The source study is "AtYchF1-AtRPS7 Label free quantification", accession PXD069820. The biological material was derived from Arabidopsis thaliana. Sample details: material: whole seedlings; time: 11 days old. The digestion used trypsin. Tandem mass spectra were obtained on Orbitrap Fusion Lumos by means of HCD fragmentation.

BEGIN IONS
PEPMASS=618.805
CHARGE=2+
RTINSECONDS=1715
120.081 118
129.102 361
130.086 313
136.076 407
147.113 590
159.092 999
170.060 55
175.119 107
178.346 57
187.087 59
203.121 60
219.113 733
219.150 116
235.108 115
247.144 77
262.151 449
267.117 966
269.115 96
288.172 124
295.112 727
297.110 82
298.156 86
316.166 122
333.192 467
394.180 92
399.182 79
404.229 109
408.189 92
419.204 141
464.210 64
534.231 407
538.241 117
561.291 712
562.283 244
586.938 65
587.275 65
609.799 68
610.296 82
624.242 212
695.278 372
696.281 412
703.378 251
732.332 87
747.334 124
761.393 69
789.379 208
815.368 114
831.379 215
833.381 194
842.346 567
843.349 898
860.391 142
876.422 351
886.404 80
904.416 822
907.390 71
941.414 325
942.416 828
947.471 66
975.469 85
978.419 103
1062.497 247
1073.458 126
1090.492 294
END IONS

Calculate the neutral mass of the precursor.
Evaluating 2 × (m/z − 1.00728) gives 1235.595 Da.

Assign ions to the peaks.
- y1+, 147.113
- y2+, 333.192
- y3+, 404.229
- y6+, 703.378
- y9++, 561.291
- b3+, 419.204
- b4+, 534.231
- b6+, 732.332
- b7+, 833.381
- b8+, 904.416
- b9+, 1090.492
- y1-H2O+, 129.102
- y1-NH3+, 130.086
- y2-NH3+, 316.166
- b7-H2O+, 815.368
- b7-H2O++, 408.189
- b8-H2O+, 886.404
- a2+, 235.108
- a8+, 876.422
- a9+, 1062.497
- prec-H2O++, 609.799
- prec-NH3++, 610.296
- imm(F), 120.081
- imm(W), 159.092

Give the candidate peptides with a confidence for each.
DFRDPTTAWK 99%
Likely co-fragmented peptide: YMVFAC(cam)SDSR/2 at m/z 618.26, with y1+ 175.119, y2+ 262.151, b2+ 295.112, b3+ 394.180, y4+ 464.210, y5+ 624.242, y6+ 695.278, y7+ 842.346, y8+ 941.414